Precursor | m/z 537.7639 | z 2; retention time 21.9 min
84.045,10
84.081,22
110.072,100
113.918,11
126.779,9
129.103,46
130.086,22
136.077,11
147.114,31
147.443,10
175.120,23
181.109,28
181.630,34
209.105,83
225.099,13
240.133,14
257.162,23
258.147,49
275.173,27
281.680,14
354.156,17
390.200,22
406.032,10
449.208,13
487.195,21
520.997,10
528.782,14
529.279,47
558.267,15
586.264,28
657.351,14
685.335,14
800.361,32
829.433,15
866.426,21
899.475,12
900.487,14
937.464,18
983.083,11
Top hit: HAYDVVDQK
Certainty: confident
Close rivals: nothing close
Modifications: none
Molecular formula: C47H71N13O16
Error: -0.9 ppm
Intensity explained: 71%
Backbone bonds with an ion: 7 of 8
Precursor neutral mass: 1073.513 Da
Stretches of unproven order: Y3-D4
Fragment assignments: y(1) 147.114, y(2) 275.173, y(3) 390.200, y(7) 866.426, y(8) 937.464, b(2) 209.105, b(4) 487.195, b(5) 586.264, b(6) 685.335, b(7) 800.361, y(1)-H2O 129.103, y(1)-NH3 130.086, y(2)-H2O 257.162, y(2)-NH3 258.147, b(3)-H2O 354.156, a(2) 181.109, a(5) 558.267, AYDV internal 449.208, Q-NH3 immonium 84.045, K-NH3 immonium 84.081, H immonium 110.072, Y immonium 136.077

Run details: Taxon: Arabidopsis thaliana. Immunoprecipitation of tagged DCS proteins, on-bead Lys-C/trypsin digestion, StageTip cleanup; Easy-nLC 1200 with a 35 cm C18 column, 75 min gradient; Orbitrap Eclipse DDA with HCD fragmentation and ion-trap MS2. Enzymatic digestion was performed using trypsin. Frag. method: HCD.